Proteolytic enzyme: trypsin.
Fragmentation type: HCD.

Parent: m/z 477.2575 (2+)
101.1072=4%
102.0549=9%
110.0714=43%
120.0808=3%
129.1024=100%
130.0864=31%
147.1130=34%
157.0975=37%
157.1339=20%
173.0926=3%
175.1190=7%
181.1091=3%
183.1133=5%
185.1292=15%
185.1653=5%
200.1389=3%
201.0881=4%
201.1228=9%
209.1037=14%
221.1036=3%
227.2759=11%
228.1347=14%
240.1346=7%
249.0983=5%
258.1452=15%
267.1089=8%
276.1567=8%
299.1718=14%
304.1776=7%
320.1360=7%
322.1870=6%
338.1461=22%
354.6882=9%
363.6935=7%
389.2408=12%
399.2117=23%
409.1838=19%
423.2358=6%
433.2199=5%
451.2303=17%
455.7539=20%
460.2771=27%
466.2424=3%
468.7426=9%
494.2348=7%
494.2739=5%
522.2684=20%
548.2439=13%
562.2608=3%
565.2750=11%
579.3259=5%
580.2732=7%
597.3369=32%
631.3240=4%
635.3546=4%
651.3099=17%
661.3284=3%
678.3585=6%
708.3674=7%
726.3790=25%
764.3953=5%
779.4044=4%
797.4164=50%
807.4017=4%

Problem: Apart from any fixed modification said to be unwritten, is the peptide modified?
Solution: Yes; carbamylation on the N-terminus.

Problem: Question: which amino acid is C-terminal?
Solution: Lysine [K].

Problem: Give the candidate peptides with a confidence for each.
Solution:
#1 [+43.0058]-LAEHALEK (probable, 85%)

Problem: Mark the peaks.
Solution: 101.11 [imm. K], 102.05 [imm. E], 110.07 [imm. H], 129.10 [a1+], 130.09 [y1-NH3+], 147.11 [y1+], 157.10 [b1+], 157.13 [internal AL-CO], 173.09 [internal AE-CO], 181.11 [internal HA-CO], 185.13 [internal AL], 200.14 [a2+], 201.09 [internal AE], 209.10 [internal HA], 228.13 [b2+], 249.10 [internal EH-H2O], 258.15 [y2-H2O+], 267.11 [internal EH], 276.16 [y2+], 299.17 [y5++], 320.14 [internal AEH-H2O], 322.19 [internal HAL], 338.15 [internal AEH], 354.69 [y6-H2O++], 363.69 [y6++], 389.24 [y3+], 399.21 [y7++], 409.18 [internal AEHA], 451.23 [internal EHAL], 460.28 [y4+], 466.24 [a4+], 468.74 [precursor-NH3++], 494.23 [b4+], 565.28 [b5+], 579.33 [y5-H2O+], 597.34 [y5+], 678.36 [b6+], 708.37 [y6-H2O+], 726.38 [y6+], 779.40 [y7-H2O+], 797.42 [y7+], 807.40 [b7+]

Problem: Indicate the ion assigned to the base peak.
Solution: The annotation at m/z 129.1024 is a1+, which stands for the first residue (L), charge 1+, minus CO.

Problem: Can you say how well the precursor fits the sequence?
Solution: Referenced to the computed m/z of 477.2562, the error is +2.8 ppm.

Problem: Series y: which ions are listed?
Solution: y1, y2, y3, y4, y5, y6 and y7.

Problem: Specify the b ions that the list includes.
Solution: b1, b2, b4, b5, b6 and b7.